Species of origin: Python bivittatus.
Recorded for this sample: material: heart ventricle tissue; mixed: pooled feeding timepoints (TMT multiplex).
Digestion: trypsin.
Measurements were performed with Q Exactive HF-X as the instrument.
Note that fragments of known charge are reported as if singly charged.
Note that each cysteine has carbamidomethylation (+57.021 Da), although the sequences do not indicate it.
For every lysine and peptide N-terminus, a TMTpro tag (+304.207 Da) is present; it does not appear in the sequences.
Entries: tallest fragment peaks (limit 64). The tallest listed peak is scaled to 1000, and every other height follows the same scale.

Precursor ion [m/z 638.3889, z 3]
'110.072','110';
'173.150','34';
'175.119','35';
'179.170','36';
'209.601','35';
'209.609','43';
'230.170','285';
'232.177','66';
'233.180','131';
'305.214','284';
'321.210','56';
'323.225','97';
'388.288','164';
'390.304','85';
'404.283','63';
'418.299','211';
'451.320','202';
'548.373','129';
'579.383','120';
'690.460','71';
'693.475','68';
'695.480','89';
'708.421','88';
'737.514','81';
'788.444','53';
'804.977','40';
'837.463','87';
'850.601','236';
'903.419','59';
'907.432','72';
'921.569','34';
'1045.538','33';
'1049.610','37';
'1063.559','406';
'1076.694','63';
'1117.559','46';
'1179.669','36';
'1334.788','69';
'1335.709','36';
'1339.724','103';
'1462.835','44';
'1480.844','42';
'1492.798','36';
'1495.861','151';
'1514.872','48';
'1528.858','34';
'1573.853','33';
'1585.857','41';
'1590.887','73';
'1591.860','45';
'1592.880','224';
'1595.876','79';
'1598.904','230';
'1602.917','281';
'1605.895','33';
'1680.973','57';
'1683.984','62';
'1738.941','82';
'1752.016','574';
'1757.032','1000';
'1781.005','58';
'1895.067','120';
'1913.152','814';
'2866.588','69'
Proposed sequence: IKPEEEQK
Confidence: secure, 99%
Modified residues: only the fixed ones | Calculated monoisotopic mass: 1912.1451 Da | Explained intensity: 35% | Bonds covered: 6 of 7 | From protein: Regulator of nonsense transcripts 2 (UPF2, A0A9F2R8Y0) | Position in protein: 80-87 | Protein's organism: Python bivittatus | Observed mass: 1912.145 Da | Residues the ladder does not order: P3-E4
Fragment ions: 305.214 -> cleaved tag, 390.304 -> a1, 418.299 -> b1, 451.320 -> y1, 579.383 -> y2, 708.421 -> y3, 788.444 -> KPEE internal, 837.463 -> y4, 850.601 -> b2, 1063.559 -> y6, 1076.694 -> b4, 1334.788 -> b6, 1462.835 -> b7, 1495.861 -> y7, 1913.152 -> p